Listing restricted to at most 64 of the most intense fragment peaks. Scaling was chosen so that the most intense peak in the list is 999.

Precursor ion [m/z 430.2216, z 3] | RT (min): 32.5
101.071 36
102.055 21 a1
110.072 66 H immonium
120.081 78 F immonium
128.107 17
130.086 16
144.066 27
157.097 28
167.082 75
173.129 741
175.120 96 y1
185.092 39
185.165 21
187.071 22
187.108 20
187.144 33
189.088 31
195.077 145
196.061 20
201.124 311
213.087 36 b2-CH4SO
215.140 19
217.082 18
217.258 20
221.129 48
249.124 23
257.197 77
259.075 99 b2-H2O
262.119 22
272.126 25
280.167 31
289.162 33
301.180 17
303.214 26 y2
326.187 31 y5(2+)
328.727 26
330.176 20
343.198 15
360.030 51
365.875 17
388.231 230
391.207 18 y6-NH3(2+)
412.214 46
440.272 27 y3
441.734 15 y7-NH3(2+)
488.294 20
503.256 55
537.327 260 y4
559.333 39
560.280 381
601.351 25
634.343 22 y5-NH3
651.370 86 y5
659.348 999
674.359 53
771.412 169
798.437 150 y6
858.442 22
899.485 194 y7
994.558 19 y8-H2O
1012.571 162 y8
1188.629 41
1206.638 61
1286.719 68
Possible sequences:
1. EM[Oxidation]LTFNPHKR [very high]
Elemental formula: C56H89N17O16S | Calculated mass: 1287.6394 Da | Matched intensity: 25% | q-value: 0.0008 | Protein: Cyclin-dependent kinase 4 (CDK4, P11802) | Observed mass: 1287.643 Da
Probable co-eluting peptide: TVVGDVGGR/2 at m/z 430.24, with b2 201.124, y3 289.162, y4 388.231, y5 503.256, y6 560.280, y7 659.348

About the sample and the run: The sample material stems from Homo sapiens. The sample: extract: MHC class I immunoprecipitated peptides. There was no protease digestion in this experiment. Data were collected on orbitrap.